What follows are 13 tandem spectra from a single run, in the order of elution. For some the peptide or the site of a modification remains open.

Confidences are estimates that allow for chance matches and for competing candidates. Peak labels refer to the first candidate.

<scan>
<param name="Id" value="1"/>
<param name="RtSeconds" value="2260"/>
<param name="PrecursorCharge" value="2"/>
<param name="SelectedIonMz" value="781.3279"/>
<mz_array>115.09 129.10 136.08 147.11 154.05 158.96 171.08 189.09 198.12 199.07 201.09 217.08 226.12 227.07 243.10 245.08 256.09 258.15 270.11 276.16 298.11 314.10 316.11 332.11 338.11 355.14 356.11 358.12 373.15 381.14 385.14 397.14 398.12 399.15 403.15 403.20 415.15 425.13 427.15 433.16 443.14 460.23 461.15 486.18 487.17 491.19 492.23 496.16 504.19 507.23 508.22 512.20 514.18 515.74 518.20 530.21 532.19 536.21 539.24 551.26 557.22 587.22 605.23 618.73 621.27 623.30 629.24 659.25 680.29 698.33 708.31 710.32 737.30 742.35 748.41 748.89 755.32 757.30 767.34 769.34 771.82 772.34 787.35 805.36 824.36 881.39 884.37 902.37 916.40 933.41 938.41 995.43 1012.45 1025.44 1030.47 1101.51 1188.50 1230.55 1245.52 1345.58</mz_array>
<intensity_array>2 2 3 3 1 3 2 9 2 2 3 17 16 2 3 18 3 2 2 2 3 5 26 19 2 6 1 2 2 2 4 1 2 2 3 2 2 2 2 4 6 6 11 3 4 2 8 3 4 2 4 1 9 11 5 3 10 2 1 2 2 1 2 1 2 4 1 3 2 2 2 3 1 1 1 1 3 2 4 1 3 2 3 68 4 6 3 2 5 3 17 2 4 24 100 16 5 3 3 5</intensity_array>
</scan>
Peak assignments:
129.10	y1-H2O
147.11	y1
189.09	a2
198.12	int(PQ-CO)
199.07	b2-H2O
201.09	int(EA)
217.08	b2
226.12	int(PQ)
227.07	int(ED-H2O)
245.08	int(ED)
258.15	y2-H2O
276.16	y2
314.10	b3-H2O
316.11	int(DEA)
332.11	b3
433.16	a4
443.14	b4-H2O
461.15	b4
492.23	y4
504.19	a5
507.23	y9-NH3(2+)
514.18	b5-H2O
515.74	y9(2+)
530.21	int(PSESE)
532.19	b5
539.24	int(PQPSE)
551.26	y10(2+)
621.27	y5
629.24	b6
659.25	int(PSESEE)
708.31	y6
757.30	b7
787.35	y7-H2O
805.36	y7
916.40	y8-NH3
933.41	y8
1012.45	y9-H2O
1030.47	y9
1101.51	y10
1230.55	y11
1345.58	y12
Ranking: {"SEDEAPQPSESEEK": "99%"}
Explained intensity: 69%
Order not fixed by the main ion series: S1-E2, S11-E12

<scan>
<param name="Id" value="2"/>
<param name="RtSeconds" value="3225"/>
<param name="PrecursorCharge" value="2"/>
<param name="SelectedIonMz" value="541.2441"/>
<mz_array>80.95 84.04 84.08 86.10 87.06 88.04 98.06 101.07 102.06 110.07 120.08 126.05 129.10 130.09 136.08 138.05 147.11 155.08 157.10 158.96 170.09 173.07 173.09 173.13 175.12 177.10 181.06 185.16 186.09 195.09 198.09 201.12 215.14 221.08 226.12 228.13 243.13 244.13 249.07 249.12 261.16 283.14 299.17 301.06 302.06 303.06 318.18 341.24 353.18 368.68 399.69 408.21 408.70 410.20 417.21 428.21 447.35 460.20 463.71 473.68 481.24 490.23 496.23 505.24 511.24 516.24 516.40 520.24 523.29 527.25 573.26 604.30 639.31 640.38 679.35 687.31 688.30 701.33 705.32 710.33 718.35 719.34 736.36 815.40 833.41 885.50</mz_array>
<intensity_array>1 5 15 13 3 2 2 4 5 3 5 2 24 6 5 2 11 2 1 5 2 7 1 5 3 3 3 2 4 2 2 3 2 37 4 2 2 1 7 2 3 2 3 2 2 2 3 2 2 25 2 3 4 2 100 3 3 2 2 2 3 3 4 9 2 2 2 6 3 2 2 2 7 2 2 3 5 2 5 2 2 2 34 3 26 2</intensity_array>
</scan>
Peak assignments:
84.08	immonium K-NH3
87.06	immonium N
129.10	y1-H2O
130.09	y1-NH3
136.08	immonium Y
147.11	y1
155.08	int(PG)
221.08	a2
244.13	y2-NH3
249.07	b2
261.16	y2
318.18	y3
353.18	int(PPGT)
368.68	y7(2+)
408.21	y8-H2O(2+)
408.70	y8-NH3(2+)
417.21	y8(2+)
481.24	y4
516.24	int(PPGTY)
573.26	int(PPGTYG)
639.31	y6
718.35	y7-H2O
719.34	y7-NH3
736.36	y7
815.40	y8-H2O
833.41	y8
Ranking: {"C[+45.9877]VPPGTYGNK": "90%"}

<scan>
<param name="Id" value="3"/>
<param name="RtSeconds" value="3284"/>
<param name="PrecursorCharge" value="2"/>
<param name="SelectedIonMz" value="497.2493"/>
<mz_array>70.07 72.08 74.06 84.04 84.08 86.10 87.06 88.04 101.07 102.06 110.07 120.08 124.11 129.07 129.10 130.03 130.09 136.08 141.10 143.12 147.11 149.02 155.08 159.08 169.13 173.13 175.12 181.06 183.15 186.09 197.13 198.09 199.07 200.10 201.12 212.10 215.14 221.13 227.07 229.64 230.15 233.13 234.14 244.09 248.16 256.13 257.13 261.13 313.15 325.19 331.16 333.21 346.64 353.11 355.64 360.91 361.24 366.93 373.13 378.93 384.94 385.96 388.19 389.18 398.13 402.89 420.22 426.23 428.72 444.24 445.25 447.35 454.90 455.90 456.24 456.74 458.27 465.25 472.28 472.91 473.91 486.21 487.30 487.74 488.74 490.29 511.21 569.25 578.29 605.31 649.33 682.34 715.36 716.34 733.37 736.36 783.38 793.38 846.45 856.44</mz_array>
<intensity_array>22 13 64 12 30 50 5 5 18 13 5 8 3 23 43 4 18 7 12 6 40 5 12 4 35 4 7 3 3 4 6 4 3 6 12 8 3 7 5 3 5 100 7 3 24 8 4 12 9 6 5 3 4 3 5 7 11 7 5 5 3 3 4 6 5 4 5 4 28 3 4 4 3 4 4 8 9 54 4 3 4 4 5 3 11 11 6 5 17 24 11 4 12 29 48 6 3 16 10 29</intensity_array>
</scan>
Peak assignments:
74.06	immonium T
84.04	immonium E-H2O
84.08	immonium K-NH3
86.10	immonium L/I
88.04	immonium D
101.07	immonium Q
102.06	immonium E
129.10	y1-H2O
130.09	y1-NH3
147.11	y1
197.13	b2-CH4SO
230.15	y2-H2O
233.13	a2
248.16	y2
261.13	b2
325.19	b3-CH4SO
361.24	y3
373.13	int(QDE)
389.18	b3
465.25	precursor-CH4SO(2+)
472.28	y4-H2O
488.74	precursor-NH3(2+)
490.29	y4
569.25	b5-CH4SO
605.31	y5
682.34	b6-CH4SO
715.36	y6-H2O
716.34	y6-NH3
733.37	y6
783.38	b7-CH4SO
846.45	y7
Ranking: {"M[Oxidation]IQDELTK": "99%"}
Explained intensity: 57%
Order not fixed by the main ion series: none

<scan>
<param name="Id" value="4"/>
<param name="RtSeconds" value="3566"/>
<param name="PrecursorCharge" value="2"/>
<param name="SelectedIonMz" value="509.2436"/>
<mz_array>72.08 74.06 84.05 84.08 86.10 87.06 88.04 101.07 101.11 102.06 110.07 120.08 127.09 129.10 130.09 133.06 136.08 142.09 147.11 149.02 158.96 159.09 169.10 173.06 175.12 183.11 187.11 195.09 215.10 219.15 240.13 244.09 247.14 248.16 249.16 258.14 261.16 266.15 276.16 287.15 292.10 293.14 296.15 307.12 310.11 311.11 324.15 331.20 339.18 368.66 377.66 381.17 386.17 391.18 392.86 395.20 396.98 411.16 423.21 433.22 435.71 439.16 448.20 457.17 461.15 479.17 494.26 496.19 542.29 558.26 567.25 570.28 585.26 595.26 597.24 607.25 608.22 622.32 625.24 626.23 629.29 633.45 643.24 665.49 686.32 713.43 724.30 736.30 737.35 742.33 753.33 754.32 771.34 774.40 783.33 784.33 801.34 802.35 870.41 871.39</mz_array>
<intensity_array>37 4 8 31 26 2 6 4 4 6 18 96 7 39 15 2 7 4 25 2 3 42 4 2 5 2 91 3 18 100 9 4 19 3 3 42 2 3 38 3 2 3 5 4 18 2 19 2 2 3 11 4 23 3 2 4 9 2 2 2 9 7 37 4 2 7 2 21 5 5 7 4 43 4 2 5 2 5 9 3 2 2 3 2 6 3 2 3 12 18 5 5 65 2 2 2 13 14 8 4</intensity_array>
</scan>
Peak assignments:
84.05	immonium E-H2O
84.08	immonium K-NH3
88.04	immonium D
101.07	immonium Q
101.11	a1
102.06	immonium E
129.10	y1-H2O
130.09	y1-NH3
147.11	y1
258.14	y2-H2O
276.16	y2
391.18	y3
448.20	y4
558.26	y5-H2O
570.28	b5
742.33	b7
784.33	y7-H2O
802.35	y7
871.39	b8
Ranking: {"KSPEQGDEK": "40%", "none of these": "60%"}

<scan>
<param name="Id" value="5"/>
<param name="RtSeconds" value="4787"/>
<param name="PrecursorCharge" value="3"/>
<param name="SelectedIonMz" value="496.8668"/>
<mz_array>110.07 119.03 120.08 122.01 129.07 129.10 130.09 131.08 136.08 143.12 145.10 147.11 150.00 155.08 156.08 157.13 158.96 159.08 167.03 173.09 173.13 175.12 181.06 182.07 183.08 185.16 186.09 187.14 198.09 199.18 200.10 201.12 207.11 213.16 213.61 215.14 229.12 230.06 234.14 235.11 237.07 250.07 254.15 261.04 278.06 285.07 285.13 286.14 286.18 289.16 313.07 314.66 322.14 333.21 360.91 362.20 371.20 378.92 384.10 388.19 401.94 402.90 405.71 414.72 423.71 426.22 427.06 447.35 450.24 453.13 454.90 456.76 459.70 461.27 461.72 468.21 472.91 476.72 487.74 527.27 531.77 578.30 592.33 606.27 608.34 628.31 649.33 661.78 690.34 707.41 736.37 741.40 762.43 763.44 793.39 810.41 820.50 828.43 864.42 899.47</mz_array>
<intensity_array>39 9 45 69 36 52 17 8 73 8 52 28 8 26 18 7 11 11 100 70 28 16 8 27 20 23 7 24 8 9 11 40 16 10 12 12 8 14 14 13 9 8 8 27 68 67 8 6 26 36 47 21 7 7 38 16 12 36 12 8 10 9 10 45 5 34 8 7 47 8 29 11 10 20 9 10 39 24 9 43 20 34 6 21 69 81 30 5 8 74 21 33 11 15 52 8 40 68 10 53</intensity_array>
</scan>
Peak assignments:
110.07	immonium H
122.01	a1
136.08	immonium Y
175.12	y1
213.61	y4(2+)
250.07	a2
261.04	b2-NH3
278.06	b2
289.16	y3
314.66	y6(2+)
322.14	int(YAS)
362.20	y7-H2O(2+)
371.20	y7(2+)
384.10	int(C[+45.9877]YA)
405.71	y8-H2O(2+)
414.72	y8(2+)
426.22	y4
427.06	b3
450.24	y9(2+)
527.27	y5
531.77	y10(2+)
606.27	y11(2+)
628.31	y6
661.78	y12-NH3(2+)
741.40	y7
810.41	y8-H2O
828.43	y8
899.47	y9
Ranking: {"C[+45.9877]QC[+45.9877]YASLTTHGGR": "90%"}

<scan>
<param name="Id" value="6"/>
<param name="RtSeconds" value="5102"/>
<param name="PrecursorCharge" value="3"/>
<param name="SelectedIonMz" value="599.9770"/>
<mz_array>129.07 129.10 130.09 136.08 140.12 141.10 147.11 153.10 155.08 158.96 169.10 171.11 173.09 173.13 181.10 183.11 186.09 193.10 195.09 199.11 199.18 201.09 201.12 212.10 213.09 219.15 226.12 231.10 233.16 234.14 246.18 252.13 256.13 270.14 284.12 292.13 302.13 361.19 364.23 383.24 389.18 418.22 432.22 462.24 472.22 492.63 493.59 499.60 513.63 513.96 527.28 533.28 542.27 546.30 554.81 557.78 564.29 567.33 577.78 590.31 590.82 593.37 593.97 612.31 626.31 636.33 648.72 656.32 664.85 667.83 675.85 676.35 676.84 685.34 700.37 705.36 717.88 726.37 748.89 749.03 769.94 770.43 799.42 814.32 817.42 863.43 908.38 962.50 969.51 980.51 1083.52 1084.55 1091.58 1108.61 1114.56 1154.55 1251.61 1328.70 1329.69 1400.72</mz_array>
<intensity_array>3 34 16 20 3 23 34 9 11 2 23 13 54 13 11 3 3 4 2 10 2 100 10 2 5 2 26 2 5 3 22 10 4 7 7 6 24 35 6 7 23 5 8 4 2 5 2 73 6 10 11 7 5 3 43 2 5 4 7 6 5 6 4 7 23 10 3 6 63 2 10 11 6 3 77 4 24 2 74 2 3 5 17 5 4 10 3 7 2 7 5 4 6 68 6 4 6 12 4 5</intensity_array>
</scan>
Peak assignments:
129.07	int(AG)
129.10	y1-H2O
130.09	y1-NH3
136.08	immonium Y
141.10	int(PA-CO)
147.11	y1
169.10	int(PA)
171.11	int(TP-CO)
173.09	a2
181.10	int(TP-H2O)
199.11	int(TP)
201.09	b2
213.09	int(ET-H2O)
226.12	int(PAG)
231.10	int(ET)
246.18	y2
252.13	int(TPA-H2O)
270.14	int(TPA)
284.12	b3-H2O
292.13	int(AGY)
302.13	b3
383.24	y3
389.18	int(PAGY)
499.60	y13(3+)
533.28	y14(3+)
554.81	y9(2+)
593.37	y5
593.97	precursor-H2O(3+)
664.85	y11(2+)
700.37	y12(2+)
748.89	y13(2+)
799.42	y14(2+)
1091.58	y9-NH3
1108.61	y9
1328.70	y11
Ranking: {"AETPAGYPC[+45.9877]IRPIHVK": "90%"}

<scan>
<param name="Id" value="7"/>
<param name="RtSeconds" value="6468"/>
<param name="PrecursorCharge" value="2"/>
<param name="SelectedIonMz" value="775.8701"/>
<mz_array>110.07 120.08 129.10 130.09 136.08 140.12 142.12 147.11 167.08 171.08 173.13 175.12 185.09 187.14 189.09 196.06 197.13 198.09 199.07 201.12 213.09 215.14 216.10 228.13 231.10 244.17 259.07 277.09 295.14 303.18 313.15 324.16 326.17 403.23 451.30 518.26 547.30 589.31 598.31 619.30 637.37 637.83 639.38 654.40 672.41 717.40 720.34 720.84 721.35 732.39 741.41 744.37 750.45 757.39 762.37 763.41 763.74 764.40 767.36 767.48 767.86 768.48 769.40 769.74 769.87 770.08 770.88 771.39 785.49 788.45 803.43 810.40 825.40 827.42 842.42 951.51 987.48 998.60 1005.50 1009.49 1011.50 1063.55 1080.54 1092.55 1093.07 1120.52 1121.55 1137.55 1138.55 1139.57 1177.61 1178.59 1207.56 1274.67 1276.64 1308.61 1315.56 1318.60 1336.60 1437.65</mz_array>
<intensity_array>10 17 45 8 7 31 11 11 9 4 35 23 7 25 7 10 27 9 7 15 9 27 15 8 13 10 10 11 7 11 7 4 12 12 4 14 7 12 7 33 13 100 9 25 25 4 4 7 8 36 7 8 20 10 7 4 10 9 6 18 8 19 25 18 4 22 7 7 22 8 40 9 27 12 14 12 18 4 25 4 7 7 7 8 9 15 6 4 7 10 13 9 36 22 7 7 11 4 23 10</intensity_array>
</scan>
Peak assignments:
136.08	immonium Y
175.12	y1
213.09	b2-CH4SO
259.07	b2-H2O
277.09	b2
303.18	y2
547.30	y4
589.31	y10(2+)
637.83	y11(2+)
717.40	y6
767.36	precursor-NH3(2+)
767.86	precursor-NH3(2+)+i
788.45	y7
951.51	y8
1080.54	y9
1177.61	y10
1274.67	y11
Ranking: {"EM[Oxidation]PPEYAAVMIQR": "99%"}
Explained intensity: 19%
Order not fixed by the main ion series: E1-M2, A8-V9, M10-I11

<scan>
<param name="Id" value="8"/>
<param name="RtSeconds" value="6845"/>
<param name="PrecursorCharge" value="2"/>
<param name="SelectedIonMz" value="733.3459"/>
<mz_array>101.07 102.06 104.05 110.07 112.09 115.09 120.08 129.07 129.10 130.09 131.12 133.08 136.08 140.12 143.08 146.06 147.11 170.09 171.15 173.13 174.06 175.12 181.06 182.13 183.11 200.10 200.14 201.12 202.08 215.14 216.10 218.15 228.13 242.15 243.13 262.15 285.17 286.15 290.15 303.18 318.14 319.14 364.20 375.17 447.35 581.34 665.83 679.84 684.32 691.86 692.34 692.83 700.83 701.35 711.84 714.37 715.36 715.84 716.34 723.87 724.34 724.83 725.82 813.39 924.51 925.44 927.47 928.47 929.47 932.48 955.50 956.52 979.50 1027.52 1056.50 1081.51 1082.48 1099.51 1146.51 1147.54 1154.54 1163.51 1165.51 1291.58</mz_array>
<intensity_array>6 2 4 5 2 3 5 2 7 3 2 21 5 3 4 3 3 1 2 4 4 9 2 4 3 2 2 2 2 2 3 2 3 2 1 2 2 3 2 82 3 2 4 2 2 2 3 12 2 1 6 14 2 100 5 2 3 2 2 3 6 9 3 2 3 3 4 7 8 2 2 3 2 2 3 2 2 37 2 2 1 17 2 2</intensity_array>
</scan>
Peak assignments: none made
Ranking: not identified

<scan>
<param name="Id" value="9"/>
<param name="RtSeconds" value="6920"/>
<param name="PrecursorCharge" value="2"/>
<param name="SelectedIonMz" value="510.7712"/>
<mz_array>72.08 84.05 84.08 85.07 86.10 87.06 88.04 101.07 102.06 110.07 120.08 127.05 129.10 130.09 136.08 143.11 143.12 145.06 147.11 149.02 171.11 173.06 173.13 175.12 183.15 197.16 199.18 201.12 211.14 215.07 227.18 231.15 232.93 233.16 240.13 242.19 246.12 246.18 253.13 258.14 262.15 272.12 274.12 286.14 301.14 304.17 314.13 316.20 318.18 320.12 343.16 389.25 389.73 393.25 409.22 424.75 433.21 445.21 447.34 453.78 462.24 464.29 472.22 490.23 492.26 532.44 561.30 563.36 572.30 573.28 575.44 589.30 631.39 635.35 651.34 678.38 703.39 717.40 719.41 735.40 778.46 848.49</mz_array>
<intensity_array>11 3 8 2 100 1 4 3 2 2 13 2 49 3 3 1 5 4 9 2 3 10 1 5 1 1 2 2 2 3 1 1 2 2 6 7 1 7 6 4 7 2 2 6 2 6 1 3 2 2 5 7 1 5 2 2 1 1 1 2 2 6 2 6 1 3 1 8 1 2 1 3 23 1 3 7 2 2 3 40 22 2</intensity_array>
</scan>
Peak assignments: none made
Ranking: not identified

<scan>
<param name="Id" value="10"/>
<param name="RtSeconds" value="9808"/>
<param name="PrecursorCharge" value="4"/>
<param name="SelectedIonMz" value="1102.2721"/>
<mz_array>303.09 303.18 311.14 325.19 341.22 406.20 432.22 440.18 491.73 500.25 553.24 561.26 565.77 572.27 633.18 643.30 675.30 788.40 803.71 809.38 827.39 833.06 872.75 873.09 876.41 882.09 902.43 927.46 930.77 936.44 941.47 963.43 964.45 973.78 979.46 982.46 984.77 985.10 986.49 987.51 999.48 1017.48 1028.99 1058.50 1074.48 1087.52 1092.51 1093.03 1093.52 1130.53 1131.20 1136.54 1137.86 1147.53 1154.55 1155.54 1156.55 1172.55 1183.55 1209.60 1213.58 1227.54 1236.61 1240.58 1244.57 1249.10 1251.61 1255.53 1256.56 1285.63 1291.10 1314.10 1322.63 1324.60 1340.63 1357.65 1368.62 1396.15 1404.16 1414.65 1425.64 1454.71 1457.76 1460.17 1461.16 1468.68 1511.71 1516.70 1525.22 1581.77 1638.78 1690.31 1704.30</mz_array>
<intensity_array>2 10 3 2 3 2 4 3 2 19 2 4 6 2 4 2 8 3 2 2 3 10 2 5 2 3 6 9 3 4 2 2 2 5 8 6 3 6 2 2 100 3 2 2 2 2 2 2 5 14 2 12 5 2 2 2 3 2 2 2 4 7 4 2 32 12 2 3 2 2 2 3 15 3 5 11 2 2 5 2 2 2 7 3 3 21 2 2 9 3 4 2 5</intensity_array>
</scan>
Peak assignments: none made
Ranking: unknown

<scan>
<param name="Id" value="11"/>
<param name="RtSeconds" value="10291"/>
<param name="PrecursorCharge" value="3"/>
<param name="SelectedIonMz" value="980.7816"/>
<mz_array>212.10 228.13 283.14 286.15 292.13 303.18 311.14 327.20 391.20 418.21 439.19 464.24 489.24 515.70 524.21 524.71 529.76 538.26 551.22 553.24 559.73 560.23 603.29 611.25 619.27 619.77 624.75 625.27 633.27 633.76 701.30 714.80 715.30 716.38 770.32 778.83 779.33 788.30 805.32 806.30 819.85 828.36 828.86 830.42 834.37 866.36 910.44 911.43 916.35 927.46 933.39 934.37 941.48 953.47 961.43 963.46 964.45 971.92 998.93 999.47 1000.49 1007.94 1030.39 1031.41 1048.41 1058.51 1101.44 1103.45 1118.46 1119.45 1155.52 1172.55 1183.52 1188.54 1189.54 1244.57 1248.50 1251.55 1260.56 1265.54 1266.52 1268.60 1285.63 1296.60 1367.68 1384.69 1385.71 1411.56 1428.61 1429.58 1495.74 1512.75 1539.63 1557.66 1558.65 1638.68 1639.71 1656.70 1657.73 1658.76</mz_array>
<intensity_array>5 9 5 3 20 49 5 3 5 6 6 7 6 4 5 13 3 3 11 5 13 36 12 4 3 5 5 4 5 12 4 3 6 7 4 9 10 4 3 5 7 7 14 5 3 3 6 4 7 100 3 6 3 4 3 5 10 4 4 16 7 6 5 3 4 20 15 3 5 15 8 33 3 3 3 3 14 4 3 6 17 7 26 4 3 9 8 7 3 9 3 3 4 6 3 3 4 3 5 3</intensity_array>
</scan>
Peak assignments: none made
Ranking: unknown

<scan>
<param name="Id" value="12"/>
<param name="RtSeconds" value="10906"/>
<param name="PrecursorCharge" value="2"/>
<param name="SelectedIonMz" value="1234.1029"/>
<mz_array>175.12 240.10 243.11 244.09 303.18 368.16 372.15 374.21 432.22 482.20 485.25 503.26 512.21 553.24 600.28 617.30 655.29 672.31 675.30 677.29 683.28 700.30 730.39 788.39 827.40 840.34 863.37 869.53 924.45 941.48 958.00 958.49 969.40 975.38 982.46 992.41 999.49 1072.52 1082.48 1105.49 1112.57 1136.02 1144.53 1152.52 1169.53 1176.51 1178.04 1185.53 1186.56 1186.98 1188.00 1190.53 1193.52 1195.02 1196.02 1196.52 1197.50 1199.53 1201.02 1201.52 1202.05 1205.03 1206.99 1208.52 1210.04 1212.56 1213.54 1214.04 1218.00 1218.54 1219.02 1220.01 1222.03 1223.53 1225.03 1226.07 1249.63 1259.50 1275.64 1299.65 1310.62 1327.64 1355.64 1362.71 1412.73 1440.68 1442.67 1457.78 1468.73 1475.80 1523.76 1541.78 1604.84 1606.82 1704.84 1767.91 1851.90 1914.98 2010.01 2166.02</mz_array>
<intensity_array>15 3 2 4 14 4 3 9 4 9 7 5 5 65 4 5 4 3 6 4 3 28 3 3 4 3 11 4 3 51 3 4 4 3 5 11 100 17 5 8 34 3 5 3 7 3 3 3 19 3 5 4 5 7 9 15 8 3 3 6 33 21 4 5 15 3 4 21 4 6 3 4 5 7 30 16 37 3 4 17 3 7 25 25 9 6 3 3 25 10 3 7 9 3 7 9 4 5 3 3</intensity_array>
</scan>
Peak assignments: none made
Ranking: unidentified

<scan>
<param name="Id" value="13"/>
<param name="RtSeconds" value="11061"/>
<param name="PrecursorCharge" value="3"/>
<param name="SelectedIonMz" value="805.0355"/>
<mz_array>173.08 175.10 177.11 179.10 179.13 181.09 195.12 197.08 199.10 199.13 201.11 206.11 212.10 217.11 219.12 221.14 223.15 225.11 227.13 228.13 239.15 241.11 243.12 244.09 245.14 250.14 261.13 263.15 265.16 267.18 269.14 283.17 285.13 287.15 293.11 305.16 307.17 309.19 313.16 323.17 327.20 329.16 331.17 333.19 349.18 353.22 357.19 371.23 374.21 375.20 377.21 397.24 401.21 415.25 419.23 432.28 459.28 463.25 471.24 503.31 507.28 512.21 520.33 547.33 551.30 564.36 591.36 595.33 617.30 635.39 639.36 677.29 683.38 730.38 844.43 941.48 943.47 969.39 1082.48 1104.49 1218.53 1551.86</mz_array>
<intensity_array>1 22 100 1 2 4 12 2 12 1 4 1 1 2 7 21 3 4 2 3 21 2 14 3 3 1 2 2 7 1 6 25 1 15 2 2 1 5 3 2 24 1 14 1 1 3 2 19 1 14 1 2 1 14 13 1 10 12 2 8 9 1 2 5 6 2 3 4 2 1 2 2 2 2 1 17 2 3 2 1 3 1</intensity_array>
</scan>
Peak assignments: none made
Ranking: unknown

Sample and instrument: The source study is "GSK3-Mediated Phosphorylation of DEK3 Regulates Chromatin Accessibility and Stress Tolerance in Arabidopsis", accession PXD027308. The sample was sourced from Arabidopsis thaliana. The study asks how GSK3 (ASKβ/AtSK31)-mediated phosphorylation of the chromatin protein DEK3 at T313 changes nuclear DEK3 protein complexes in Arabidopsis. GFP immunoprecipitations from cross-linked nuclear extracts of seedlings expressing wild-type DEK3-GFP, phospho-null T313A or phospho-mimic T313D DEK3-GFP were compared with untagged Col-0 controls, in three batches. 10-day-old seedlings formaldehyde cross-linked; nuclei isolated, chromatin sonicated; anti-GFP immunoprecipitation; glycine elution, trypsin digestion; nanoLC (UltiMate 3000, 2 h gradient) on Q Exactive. Sample conditions: material: seedling nuclei; time: 10 days old; genotype: DEK3 T313D-GFP (phospho-mimic); treatment: GFP immunoprecipitation; extract: anti-GFP pull-down of cross-linked nuclear extract. enzyme=trypsin. The fragmentation method was HCD, and the measurements were made on Q Exactive.